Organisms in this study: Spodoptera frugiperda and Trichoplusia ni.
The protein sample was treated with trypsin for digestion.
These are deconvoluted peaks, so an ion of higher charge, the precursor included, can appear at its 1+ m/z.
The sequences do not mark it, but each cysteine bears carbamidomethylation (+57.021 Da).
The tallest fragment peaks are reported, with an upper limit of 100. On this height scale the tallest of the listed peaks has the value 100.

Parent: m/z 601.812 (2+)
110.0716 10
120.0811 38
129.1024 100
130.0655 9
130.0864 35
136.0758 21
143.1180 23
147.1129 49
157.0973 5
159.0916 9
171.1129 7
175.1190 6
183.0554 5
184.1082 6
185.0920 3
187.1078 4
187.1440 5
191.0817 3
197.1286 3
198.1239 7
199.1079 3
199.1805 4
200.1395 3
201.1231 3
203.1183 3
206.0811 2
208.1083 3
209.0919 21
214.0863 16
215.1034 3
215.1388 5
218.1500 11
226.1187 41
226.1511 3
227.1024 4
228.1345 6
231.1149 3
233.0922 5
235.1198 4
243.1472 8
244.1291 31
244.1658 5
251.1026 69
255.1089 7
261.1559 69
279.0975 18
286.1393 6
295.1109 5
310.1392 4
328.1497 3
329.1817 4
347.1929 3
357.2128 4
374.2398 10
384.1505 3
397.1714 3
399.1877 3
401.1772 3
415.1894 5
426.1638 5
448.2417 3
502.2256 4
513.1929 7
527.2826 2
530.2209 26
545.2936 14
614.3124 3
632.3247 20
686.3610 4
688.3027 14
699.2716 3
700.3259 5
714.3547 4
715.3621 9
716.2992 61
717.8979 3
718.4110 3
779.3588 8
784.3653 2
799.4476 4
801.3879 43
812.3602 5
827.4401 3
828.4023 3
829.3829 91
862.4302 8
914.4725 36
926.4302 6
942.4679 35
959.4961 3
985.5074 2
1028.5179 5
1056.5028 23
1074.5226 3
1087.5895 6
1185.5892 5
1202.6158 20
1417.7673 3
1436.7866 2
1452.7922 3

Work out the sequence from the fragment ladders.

Precursor neutral mass is 1201.609 Da (m/z 601.812, charge state 2+).

y series, C-terminal residue first, counted from water plus a proton (19.018):
y1 147.1129: +128.0951 = K
y2 261.1559: +114.0430 = N
y3 374.2398: +113.0839 = L/I
y ion 1087.5895: +713.3497 = a gap, left open
Step from the last y ion to MH+: 115.03 = D

b fragments, read from the N-terminus, starting with one proton (1.007):
b ion 401.1772: +400.1699 = a gap, left open
b ion 530.2209: +129.0437 = E
b ion 716.2992: +186.0783 = W
b ion 829.3829: +113.0837 = L/I
b ion 942.4679: +113.0850 = L/I
b ion 1056.5028: +114.0349 = N
From: last b ion; to: whole peptide (MH+ - H2O); difference: 128.10 = K

Joining the ladders at b 401.1772 and y 1087.5895: 285.14 = a gap (could be E + R, or V + W, in either order)

What the steps support is D<285.14>EWLLNK; they leave the rest open. Read L as L or I.

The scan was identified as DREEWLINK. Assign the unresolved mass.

RE accounts for the 285.14 gap (calc. 285.144).
The whole peptide comes to 1201.609 Da, against 1201.609 measured.

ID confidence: secure, 99%
Interpreted peaks:
147.1129 → y_1
261.1559 → y_2
374.2398 → y_3
244.1658 → y_4²⁺
1087.5895 → y_8
401.1772 → b_3
530.2209 → b_4
716.2992 → b_5
829.3829 → b_6
942.4679 → b_7
1056.5028 → b_8
129.1024 → y_1-H2O
130.0864 → y_1-NH3
243.1472 → y_2-H2O
244.1291 → y_2-NH3
357.2128 → y_3-NH3
255.1089 → b_2-NH3
384.1505 → b_3-NH3
513.1929 → b_4-NH3
699.2716 → b_5-NH3
812.3602 → b_6-NH3
502.2256 → a_4
688.3027 → a_5
801.3879 → a_6
914.4725 → a_7
1028.5179 → a_8
1202.6158 → prec
200.1395 → int(IN-CO)
228.1345 → int(IN)
159.0916 → imm(W)